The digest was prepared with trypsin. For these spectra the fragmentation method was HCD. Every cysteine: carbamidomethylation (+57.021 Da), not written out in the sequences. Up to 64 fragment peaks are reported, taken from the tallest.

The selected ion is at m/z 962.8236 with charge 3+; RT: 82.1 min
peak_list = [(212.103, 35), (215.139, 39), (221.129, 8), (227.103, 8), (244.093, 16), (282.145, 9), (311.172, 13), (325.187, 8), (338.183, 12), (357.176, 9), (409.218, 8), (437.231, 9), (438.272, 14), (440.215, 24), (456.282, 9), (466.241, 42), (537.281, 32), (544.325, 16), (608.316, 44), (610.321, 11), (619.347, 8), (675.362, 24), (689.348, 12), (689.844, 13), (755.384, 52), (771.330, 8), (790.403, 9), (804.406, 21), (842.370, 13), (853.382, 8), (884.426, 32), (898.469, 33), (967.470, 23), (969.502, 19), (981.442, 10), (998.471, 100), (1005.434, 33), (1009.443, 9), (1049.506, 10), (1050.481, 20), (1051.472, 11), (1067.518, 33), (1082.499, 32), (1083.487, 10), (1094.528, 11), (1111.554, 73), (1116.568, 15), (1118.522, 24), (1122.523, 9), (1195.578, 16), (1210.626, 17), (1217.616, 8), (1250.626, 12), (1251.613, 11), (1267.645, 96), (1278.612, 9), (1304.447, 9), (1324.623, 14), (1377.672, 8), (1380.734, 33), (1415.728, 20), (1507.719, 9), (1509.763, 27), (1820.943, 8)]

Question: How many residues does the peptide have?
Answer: The peptide has 27 residues.

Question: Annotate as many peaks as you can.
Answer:
  998.471 y9
  1267.645 y12
  1111.554 y10
  755.384 y7
  608.316 y6
  466.241 y4
  215.139 b2
  212.103 int NP
  1067.518 b10
  1380.734 y13
  884.426 y8
  537.281 y5
  1509.763 y14
  440.215 int PNVE
  1050.481 b10-NH3
  1210.626 y11
  244.093 int NE
  438.272 b5-H2O
  311.172 int PNV
  1250.626 y12-NH3
  338.183 y2
  610.321 int PNVEIG
  1094.528 y10-NH3
  1251.613 y23 2+
  1049.506 b10-H2O
  981.442 y9-NH3
  790.403 b8
  1278.612 b12
  456.282 b5
  357.176 int LNE
  619.347 b6
  1377.672 b13
  409.218 y3

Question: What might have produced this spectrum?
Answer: TILGAYNGYNPNVEIGVLNEFAAGAYR [99%]

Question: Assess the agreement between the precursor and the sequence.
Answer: Referenced to the computed m/z of 962.8189, the error is +4.9 ppm.